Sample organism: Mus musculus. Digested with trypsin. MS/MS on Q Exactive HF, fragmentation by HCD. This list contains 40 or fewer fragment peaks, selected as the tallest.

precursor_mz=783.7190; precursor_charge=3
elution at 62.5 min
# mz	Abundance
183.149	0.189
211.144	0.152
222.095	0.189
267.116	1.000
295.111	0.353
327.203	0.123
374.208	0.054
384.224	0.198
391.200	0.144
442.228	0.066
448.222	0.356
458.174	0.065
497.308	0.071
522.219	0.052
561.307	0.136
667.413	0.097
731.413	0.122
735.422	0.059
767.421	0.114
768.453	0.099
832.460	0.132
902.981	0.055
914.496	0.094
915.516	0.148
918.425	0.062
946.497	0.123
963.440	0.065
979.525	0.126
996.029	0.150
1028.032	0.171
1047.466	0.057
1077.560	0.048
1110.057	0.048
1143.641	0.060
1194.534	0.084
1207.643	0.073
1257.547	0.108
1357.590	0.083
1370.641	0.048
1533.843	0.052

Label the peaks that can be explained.
391.20 y3 | 448.22 y4 | 561.31 y5 | 731.41 y7 | 832.46 y8 | 979.53 y9 | 1207.64 y11 | 1533.84 y14 | 767.42 y14++ | 902.98 y17++ | 946.50 y18++ | 1028.03 y19++ | 295.11 b2 | 458.17 b3 | 1257.55 b11 | 1370.64 b12 | 327.20 y3-CH4SO | 384.22 y4-CH4SO | 497.31 y5-CH4SO | 667.41 y7-CH4SO | 1143.64 y11-CH4SO | 735.42 y14-CH4SO++ | 914.50 y18-CH4SO++ | 996.03 y19-CH4SO++ | 267.12 a2 | 442.23 internal-DPTK

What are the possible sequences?
MYYSGVDPTKDIFTGLIGPM(+15.99)K
Confidence in the match: very strong

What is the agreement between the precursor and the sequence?
The deviation from the calculated m/z of 783.7217 is -3.4 ppm.

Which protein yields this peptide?
Ceruloplasmin (Cp, Q61147), residues 533 to 553.

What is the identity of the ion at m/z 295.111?
mz=295.111; ion=b2; description=the first 2 residues (MY), charge 1+

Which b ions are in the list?
b2, b3, b11 and b12.